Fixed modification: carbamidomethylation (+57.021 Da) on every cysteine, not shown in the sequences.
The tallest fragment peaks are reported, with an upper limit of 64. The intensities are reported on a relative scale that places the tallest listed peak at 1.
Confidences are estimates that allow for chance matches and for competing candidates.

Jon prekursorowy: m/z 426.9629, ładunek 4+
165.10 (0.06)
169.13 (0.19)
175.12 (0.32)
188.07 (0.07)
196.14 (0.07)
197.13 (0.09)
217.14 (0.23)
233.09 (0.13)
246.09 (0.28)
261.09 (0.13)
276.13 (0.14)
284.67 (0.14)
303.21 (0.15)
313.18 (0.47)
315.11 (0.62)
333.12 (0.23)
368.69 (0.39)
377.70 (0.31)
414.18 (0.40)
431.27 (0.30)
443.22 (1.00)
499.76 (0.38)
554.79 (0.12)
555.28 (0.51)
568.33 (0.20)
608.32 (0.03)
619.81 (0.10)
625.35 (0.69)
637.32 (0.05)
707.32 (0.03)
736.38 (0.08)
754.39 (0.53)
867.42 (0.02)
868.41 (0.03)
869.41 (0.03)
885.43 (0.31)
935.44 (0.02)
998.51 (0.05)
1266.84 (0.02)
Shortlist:
* MNSVFQIMEGHQKR: high, 99%
Formula: C72H117N23O21S2; Precursor error: -0.6 ppm; Share of listed intensity explained: 90%; Bonds covered: 11 of 13; Measured neutral mass: 1703.822 Da
Annotation:
165.10 (0.06) ?
169.13 (0.19) ?
175.12 (0.32) y1
188.07 (0.07) ?
196.14 (0.07) ?
197.13 (0.09) ?
217.14 (0.23) ?
233.09 (0.13) internal ME-CO
246.09 (0.28) b2
261.09 (0.13) internal ME
276.13 (0.14) internal FQ
284.67 (0.14) y4++
303.21 (0.15) y2
313.18 (0.47) y5++
315.11 (0.62) b3-H2O
333.12 (0.23) b3
368.69 (0.39) y6-H2O++
377.70 (0.31) y6++
414.18 (0.40) b4-H2O
431.27 (0.30) y3
443.22 (1.00) y7++
499.76 (0.38) y8++
554.79 (0.12) y9-H2O++
555.28 (0.51) y9-NH3++
568.33 (0.20) y4
608.32 (0.03) y5-NH3
619.81 (0.10) ?
625.35 (0.69) y5
637.32 (0.05) y10++
707.32 (0.03) b6
736.38 (0.08) y6-H2O
754.39 (0.53) y6
867.42 (0.02) y7-H2O
868.41 (0.03) y7-NH3
869.41 (0.03) y7-NH3 13C
885.43 (0.31) y7
935.44 (0.02) ?
998.51 (0.05) y8
1266.84 (0.02) ?

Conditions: Source organism: Mycolicibacterium smegmatis. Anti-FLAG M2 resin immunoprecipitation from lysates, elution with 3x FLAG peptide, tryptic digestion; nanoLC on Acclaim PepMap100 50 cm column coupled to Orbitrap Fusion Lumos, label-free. Sample conditions: material: cells; genotype: wild type (untagged); time: stationary phase (24 h); medium: Middlebrook 7H9 with 0.2% glycerol and 0.05% Tween 80; extract: anti-FLAG immunoprecipitation eluate. The proteins underwent trypsin digestion. Instrument = Orbitrap Fusion Lumos; fragmentation = HCD.